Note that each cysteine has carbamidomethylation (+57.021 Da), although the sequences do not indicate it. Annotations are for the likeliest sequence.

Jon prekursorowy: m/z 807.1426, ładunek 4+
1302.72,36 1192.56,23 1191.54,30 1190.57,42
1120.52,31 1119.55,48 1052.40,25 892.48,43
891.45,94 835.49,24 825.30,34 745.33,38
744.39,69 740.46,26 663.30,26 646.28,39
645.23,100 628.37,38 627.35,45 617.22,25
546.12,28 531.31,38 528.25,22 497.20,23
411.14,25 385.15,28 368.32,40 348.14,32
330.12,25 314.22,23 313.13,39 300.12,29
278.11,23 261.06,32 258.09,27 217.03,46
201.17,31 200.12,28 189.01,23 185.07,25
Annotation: nothing assigned
Leading candidate: not identified
Precursor neutral mass: 3224.541 Da

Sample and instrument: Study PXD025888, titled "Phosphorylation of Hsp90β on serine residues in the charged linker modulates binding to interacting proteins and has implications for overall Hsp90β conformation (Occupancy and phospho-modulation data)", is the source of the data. In terms of species, the sample is from Homo sapiens. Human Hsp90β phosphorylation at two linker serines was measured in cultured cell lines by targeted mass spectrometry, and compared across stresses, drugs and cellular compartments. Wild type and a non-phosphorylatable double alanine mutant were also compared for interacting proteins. Analysis was carried out on Orbitrap Fusion. Fragment tolerance: 0.5 m/z.